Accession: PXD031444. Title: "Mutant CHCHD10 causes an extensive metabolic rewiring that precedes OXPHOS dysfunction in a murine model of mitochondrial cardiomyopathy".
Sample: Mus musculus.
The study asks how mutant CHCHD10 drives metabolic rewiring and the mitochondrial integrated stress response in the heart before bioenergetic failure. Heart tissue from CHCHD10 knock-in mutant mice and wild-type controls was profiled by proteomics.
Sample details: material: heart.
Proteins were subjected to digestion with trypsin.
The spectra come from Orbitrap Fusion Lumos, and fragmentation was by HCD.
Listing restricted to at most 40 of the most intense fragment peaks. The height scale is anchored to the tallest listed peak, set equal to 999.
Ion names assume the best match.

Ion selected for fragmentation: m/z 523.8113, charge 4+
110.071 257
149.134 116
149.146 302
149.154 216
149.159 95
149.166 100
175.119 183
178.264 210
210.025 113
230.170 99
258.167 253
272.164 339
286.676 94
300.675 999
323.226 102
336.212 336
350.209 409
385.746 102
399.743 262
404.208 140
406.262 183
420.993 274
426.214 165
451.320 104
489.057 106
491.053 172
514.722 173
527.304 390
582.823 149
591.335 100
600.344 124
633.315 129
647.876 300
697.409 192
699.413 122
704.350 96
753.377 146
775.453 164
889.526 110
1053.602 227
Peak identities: {"110.071": "imm. H", "175.119": "y1", "272.164": "b2²⁺", "300.675": "b3²⁺", "350.209": "b4²⁺", "399.743": "b5²⁺", "406.262": "b1", "527.304": "y6²⁺", "582.823": "y7-NH3²⁺", "591.335": "y7²⁺", "600.344": "b3", "647.876": "y8²⁺", "697.409": "y9²⁺", "699.413": "b4", "775.453": "y11²⁺", "1053.602": "y6"}
Peptide call: [TMTpro]-THGVVIQPAYK[TMTpro]DR, 99%
PTMs: a TMTpro tag on the N-terminus and a TMTpro tag on K11
Chemical formula: C82[13C]14H156N22[15N]4O25
Calculated mass: 2091.2086 Da
Mass error: +3.6 ppm
Matched intensity: 54%
Bonds covered: 8 of 12
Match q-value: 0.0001
Measured neutral mass: 2091.216 Da
Residues whose order the peaks leave open: P8-D12